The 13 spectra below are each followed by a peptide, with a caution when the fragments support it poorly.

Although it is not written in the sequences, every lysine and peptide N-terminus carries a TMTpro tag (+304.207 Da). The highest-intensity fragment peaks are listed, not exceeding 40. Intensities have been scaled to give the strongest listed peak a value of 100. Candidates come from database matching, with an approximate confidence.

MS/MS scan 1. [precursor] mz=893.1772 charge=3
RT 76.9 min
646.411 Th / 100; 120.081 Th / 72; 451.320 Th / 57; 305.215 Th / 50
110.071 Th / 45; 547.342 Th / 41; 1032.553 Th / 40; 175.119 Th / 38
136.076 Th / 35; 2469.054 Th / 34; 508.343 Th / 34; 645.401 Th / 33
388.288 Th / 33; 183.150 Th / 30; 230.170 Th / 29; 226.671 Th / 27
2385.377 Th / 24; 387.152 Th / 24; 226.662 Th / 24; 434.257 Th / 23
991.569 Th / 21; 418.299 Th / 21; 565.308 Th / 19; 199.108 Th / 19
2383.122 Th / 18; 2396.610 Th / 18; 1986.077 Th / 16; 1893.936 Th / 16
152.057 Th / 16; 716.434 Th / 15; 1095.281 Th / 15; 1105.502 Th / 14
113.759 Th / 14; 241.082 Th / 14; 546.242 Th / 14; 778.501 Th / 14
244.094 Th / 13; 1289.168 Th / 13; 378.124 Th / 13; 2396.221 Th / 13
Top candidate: ELVPSSDPIVFVVGAFAHGK (prob. 0.90)
Taxon: Homo sapiens
What each peak is:
- 110.071: Imm-H
- 120.081: Imm-F
- 305.215: whole tag
- 387.152: int(PSSD)
- 434.257: b1
- 451.320: y1
- 508.343: y2
- 547.342: b2
- 645.401: y3
- 646.411: b3
- 716.434: y4
- 991.569: y7
- 1032.553: b7

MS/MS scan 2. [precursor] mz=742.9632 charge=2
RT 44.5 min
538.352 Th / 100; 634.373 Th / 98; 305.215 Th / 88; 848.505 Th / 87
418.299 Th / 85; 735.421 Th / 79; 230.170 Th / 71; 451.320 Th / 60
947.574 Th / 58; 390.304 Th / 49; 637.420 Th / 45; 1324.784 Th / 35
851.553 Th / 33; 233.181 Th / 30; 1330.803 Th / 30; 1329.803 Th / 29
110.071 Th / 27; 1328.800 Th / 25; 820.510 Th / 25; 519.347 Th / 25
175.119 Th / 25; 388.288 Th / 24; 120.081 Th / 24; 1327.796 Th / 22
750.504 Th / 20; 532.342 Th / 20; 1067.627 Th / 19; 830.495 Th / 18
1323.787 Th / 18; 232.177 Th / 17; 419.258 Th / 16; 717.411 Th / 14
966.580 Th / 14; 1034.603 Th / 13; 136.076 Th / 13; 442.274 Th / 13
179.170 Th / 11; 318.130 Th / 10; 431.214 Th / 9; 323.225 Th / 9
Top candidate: LTDTLVSK (prob. 0.99)
Taxon: Homo sapiens
What each peak is:
- 305.215: whole tag
- 318.130: int(TDT)
- 390.304: a1
- 418.299: b1
- 431.214: int(TDTL)
- 451.320: y1
- 519.347: b2
- 538.352: y2
- 634.373: b3
- 637.420: y3
- 717.411: b4-H2O
- 735.421: b4
- 750.504: y4
- 820.510: a5
- 830.495: b5-H2O
- 848.505: b5
- 851.553: y5
- 947.574: b6
- 966.580: y6
- 1034.603: b7
- 1067.627: y7

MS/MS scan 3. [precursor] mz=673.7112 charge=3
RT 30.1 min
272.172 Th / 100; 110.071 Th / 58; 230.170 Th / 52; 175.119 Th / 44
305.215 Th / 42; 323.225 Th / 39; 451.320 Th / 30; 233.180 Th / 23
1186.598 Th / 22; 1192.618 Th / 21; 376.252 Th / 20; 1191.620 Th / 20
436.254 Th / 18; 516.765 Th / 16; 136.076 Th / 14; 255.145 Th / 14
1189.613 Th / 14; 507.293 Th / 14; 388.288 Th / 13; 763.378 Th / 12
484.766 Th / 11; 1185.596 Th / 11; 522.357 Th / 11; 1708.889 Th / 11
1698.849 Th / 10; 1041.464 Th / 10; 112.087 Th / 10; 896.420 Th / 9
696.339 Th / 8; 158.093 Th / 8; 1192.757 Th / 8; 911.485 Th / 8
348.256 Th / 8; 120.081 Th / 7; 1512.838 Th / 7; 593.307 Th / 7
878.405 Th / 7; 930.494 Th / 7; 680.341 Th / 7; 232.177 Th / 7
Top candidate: AMPEEEPVRGPAK (prob. 0.90)
Taxon: Homo sapiens
What each peak is:
- 112.087: Imm-R-NH3
- 305.215: whole tag
- 348.256: a1
- 376.252: b1
- 451.320: y1
- 507.293: b2
- 522.357: y2
- 1512.838: y11

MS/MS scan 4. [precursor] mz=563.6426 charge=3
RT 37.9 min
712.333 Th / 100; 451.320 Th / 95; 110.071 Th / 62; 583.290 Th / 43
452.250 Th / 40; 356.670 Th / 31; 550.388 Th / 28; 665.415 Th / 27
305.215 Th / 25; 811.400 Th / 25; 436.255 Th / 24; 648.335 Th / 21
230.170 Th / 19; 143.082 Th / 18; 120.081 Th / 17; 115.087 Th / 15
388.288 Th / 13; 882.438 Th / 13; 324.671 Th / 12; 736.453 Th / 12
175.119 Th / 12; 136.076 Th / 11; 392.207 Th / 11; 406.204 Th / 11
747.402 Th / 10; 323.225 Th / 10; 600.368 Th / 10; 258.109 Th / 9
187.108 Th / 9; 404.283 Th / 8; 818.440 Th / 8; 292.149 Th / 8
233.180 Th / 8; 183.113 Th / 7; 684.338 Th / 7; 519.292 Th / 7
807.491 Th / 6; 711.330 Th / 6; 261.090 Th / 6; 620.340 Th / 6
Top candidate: MM[+15.9949]EVAAADVK (prob. 0.60) / M[+15.9949]MEVAAADVK (prob. 0.35)
Taxon: Homo sapiens
What each peak is for the leading candidate:
- 115.087: int(AA-CO)
- 143.082: int(AA)
- 258.109: int(AAD)
- 305.215: whole tag
- 436.255: b1
- 451.320: y1
- 519.292: b2-CH4SO
- 550.388: y2
- 583.290: b2
- 648.335: b3-CH4SO
- 665.415: y3
- 684.338: a3
- 712.333: b3
- 736.453: y4
- 747.402: b4-CH4SO
- 807.491: y5
- 811.400: b4
- 818.440: b5-CH4SO
- 882.438: b5

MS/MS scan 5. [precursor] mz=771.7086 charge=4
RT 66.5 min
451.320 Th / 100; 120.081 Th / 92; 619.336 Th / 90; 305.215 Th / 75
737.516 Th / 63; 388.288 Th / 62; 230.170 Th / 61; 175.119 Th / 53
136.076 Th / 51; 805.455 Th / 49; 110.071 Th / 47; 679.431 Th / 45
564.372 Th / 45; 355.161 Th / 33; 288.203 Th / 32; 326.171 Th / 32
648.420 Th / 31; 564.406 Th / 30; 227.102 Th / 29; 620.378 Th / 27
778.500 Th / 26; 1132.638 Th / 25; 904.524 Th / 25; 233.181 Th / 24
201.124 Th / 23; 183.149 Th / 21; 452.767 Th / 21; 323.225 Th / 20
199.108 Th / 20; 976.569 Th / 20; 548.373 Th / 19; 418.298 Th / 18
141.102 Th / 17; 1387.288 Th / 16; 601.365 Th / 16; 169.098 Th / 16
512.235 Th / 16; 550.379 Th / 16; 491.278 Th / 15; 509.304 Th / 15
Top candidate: LKELESQVSGLEKEAIELR (prob. 0.60)
What each peak is:
- 175.119: y1
- 288.203: y2
- 305.215: whole tag
- 418.298: b1
- 601.365: y5

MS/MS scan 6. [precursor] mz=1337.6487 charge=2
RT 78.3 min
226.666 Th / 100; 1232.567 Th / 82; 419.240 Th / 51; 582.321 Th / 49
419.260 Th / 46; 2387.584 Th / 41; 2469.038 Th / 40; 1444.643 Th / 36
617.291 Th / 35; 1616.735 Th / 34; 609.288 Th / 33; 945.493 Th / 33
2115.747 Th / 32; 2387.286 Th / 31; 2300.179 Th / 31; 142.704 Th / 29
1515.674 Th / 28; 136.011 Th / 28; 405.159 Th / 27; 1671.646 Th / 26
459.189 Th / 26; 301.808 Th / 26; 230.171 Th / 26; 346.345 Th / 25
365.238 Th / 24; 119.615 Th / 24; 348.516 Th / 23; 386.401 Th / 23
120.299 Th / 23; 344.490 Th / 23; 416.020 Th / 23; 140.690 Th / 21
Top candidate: NYLSYLTAPDYSAFETDIMR (prob. 0.90)
Taxon: Homo sapiens
What each peak is:
- 419.240: y3
- 419.260: b1
- 582.321: b2
- 945.493: b5
- 1232.567: y10
- 1444.643: y12
- 1515.674: y13
- 1616.735: y14

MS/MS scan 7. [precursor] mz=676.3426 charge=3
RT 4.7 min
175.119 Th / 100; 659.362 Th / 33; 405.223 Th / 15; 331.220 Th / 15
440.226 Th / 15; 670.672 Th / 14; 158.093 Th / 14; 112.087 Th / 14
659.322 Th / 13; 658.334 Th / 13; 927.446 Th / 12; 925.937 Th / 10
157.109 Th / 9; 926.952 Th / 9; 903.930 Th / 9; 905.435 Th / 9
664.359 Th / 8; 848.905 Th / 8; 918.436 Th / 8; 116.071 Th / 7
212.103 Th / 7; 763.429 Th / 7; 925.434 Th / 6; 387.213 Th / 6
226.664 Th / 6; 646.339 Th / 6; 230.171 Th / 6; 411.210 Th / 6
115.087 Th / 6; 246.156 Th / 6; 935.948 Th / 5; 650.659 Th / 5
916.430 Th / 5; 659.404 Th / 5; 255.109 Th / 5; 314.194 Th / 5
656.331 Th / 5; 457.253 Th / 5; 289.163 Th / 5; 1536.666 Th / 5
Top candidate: TGSGGVASSSESNRDRR (prob. 0.90)
Taxon: Homo sapiens
What each peak is:
- 112.087: Imm-R-NH3
- 157.109: y1-H2O
- 158.093: y1-NH3
- 175.119: y1
- 314.194: y2-NH3
- 331.220: y2
- 664.359: b5
- 670.672: precursor-NH3+++
- 763.429: b6
- 848.905: b15++
- 918.436: b16-NH3++
- 926.952: b16++
- 927.446: b16++ iso1

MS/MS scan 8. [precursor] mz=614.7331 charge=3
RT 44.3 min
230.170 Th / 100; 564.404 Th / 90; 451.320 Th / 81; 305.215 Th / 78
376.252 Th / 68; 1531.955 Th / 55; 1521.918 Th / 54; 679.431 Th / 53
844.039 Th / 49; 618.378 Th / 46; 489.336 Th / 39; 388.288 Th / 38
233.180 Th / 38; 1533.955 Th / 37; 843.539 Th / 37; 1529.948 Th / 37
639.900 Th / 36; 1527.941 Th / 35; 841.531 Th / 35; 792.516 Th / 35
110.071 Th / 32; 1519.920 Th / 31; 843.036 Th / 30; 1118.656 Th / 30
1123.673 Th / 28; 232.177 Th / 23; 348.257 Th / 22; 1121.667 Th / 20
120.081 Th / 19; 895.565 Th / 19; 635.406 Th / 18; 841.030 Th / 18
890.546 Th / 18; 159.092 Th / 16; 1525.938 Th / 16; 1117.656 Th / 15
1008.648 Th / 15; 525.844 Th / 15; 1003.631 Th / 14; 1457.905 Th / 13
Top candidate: ALEKIDLK (prob. 0.99)
Taxon: Homo sapiens
What each peak is:
- 305.215: whole tag
- 348.257: a1
- 376.252: b1
- 451.320: y1
- 489.336: b2
- 525.844: b4++
- 564.404: y2
- 618.378: b3
- 639.900: b6++
- 679.431: y3
- 792.516: y4

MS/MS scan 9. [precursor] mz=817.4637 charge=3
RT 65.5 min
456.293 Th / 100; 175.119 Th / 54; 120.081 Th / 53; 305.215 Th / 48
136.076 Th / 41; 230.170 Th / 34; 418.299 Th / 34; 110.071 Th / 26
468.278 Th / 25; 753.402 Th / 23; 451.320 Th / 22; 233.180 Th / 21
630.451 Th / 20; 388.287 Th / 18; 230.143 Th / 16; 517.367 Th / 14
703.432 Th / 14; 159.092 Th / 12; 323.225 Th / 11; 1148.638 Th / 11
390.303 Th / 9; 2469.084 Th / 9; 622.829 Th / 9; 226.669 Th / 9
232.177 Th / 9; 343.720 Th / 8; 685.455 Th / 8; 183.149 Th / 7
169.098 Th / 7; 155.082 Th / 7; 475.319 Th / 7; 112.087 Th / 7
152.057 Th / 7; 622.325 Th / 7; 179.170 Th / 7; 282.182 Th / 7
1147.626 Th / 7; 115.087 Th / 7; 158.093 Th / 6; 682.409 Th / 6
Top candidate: YLTAEETDKIINYLR (prob. 0.60)
What each peak is:
- 112.087: Imm-R-NH3
- 136.076: Imm-Y
- 158.093: y1-NH3
- 175.119: y1
- 305.215: whole tag
- 468.278: b1
- 682.409: b3

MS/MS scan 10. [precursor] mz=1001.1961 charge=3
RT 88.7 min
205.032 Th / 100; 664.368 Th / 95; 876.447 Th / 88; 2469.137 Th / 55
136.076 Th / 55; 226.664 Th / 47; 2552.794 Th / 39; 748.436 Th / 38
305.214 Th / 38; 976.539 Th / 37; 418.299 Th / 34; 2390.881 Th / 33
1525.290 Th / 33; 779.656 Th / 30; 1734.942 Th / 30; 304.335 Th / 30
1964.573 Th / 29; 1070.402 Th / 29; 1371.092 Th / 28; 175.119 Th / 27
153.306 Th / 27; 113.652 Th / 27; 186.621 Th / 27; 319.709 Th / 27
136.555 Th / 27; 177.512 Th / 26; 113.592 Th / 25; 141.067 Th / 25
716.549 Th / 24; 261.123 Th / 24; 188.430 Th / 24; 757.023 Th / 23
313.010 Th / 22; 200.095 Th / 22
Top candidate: IMDPDVITGYNIQNFDLPYLISR (prob. 0.90)
Taxon: Homo sapiens
What each peak is:
- 136.076: Imm-Y
- 175.119: y1
- 305.214: whole tag
- 418.299: b1
- 664.368: b3
- 748.436: y6
- 876.447: b5
- 976.539: y8

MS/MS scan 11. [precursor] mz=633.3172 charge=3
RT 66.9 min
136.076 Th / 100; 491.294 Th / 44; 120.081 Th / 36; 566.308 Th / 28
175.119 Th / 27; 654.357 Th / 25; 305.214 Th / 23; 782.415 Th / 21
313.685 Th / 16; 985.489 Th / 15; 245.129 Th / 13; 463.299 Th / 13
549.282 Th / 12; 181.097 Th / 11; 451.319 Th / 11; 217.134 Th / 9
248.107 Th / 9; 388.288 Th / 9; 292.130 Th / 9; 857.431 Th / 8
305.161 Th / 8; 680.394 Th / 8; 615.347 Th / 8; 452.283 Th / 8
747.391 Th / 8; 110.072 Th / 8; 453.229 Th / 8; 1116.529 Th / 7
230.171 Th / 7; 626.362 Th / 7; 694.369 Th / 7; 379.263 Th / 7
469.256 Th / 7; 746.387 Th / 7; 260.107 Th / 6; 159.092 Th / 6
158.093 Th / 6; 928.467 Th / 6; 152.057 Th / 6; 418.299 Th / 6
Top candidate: WYQMGAYQPFFR (prob. 0.99)
Taxon: Homo sapiens
What each peak is:
- 120.081: Imm-F
- 136.076: Imm-Y
- 158.093: y1-NH3
- 159.092: Imm-W
- 175.119: y1
- 217.134: int(PF-CO)
- 245.129: int(PF)
- 260.107: int(QM)
- 292.130: int(YQ)
- 305.161: y2-NH3
- 305.214: whole tag
- 463.299: a1
- 469.256: y3
- 491.294: b1
- 549.282: y4-NH3
- 566.308: y4
- 626.362: a2
- 654.357: b2
- 694.369: y5
- 782.415: b3
- 857.431: y6
- 928.467: y7
- 985.489: y8
- 1116.529: y9

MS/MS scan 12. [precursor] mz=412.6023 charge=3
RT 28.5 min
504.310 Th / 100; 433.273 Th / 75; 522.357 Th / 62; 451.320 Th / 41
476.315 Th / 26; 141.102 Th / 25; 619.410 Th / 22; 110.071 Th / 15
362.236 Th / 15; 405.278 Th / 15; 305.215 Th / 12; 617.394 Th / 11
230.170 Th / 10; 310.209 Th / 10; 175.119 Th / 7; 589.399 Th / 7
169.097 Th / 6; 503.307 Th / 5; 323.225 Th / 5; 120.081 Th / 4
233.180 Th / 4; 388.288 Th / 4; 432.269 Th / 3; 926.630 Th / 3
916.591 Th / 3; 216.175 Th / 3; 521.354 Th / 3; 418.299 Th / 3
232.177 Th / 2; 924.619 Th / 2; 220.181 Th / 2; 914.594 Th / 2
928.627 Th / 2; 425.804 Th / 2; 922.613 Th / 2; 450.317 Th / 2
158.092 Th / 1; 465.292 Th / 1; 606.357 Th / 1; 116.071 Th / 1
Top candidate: GAAIPAK (prob. 0.99)
Taxon: Homo sapiens
What each peak is:
- 141.102: int(PA-CO)
- 169.097: int(PA)
- 305.215: whole tag
- 310.209: y3++
- 362.236: b1
- 405.278: a2
- 433.273: b2
- 451.320: y1
- 476.315: a3
- 504.310: b3
- 522.357: y2
- 589.399: a4
- 617.394: b4
- 619.410: y3

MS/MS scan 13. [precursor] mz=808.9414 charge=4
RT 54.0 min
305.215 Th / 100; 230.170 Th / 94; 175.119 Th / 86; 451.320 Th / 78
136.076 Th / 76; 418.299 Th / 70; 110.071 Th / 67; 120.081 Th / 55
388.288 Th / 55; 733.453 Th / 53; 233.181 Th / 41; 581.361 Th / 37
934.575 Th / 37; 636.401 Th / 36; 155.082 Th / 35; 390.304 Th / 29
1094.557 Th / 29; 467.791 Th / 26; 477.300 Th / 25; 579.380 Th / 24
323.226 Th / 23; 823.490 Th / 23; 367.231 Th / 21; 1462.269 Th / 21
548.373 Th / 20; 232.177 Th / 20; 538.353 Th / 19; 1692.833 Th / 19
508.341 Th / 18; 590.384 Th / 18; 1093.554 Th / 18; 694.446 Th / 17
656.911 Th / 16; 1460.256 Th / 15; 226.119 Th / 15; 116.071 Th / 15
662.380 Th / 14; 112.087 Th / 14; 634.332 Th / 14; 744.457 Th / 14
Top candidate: IYLEGKIDYGEYMDKNNVR (prob. 0.90)
Taxon: Homo sapiens
What each peak is:
- 112.087: Imm-R-NH3
- 136.076: Imm-Y
- 175.119: y1
- 305.215: whole tag
- 390.304: a1
- 418.299: b1
- 467.791: y5++
- 581.361: b2
- 656.911: b6++
- 662.380: int(DKN)
- 694.446: b3
- 823.490: b4
- 934.575: y5
- 1692.833: y11

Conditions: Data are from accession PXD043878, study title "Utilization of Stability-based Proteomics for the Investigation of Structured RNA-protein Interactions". Taxon: Homo sapiens. Conditions of this sample: strain: LNCaP; material: nuclear lysate. Digestion: trypsin. The mass spectrometer used was Orbitrap Exploris 480, with HCD as the fragmentation method.